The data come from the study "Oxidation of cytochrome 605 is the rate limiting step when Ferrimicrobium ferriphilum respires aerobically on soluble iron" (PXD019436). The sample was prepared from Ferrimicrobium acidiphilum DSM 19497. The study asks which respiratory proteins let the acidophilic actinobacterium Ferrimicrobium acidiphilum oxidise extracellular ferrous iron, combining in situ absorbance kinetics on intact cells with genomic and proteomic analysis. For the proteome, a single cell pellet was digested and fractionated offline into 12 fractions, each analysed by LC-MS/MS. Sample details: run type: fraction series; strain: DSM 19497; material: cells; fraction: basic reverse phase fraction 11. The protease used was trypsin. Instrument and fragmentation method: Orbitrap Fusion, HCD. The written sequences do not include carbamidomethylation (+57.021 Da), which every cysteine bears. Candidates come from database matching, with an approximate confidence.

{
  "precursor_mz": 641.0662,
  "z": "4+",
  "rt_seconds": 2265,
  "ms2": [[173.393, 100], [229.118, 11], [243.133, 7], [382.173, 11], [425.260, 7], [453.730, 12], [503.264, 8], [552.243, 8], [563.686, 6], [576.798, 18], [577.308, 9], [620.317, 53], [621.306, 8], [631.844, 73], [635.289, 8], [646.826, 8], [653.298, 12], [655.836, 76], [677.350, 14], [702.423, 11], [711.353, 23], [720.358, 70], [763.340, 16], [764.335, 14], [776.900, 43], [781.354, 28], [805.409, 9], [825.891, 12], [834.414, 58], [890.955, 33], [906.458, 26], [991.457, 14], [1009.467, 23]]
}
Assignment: QFEFTQLDLEASFVTQHDIHR
Conf.: 99%
Mods: none | Calculated monoisotopic mass: 2560.2347 Da | Error: +0.4 ppm | Bonds covered: 14 of 20 | Species: Ferrimicrobium acidiphilum | Precursor neutral mass: 2560.236 Da
Explained peaks:
y3 +IHR	425.26
y5 +HD	677.35
y6 +Q	805.41
y7 +T	906.46
y7++	453.73
y8++ +V	503.26
y9++ +F	576.80
y10++ +S	620.32
y11++ +A	655.84
y12++ +E	720.36
y13++ +L	776.90
y14++ +D	834.41
y15++ +L	890.96
b4	552.24
b5 +T	653.30
b6 +Q	781.35
b8 +LD	1009.47
y11-H2O++	646.83
y12-H2O++	711.35
b5-H2O	635.29
b6-H2O	763.34
b6-NH3	764.34
b8-H2O	991.46
int(LD)	229.12
int(LE)	243.13